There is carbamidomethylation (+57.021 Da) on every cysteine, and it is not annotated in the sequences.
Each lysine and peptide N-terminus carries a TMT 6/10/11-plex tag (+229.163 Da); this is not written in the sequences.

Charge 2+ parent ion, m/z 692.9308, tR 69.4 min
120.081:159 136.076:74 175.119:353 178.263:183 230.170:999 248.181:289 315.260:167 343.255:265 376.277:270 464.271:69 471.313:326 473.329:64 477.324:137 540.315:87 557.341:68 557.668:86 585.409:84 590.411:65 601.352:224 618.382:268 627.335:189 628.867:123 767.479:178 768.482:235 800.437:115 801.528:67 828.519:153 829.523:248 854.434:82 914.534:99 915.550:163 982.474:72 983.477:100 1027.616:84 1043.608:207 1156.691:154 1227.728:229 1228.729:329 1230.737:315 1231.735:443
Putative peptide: LQFPLPTALR
Chance of being right: 99%
Modifications: only the fixed ones | Precursor mass error: +2.1 ppm | Bond coverage: 5 of 9 | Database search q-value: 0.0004 | Measured neutral mass: 1383.847 Da
Interpreted peaks: F immonium (120.081), y1 (175.119), whole tag (230.170), a1 (315.260), b1 (343.255), b2 (471.313), y5-NH3 (540.315), y5 (557.341), b3-NH3 (601.352), b3 (618.382), y7 (767.479), b5 (828.519)

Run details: The sample analysed here came from Cricetulus griseus. Sample conditions: tmt channels: CHO-K1-IgG cells, CHL-YN-IgG cells, lung tissue (triplicates); fraction: 24. Peptides were generated by digestion with trypsin. Mass spectrometer Orbitrap Fusion Lumos, fragmentation HCD.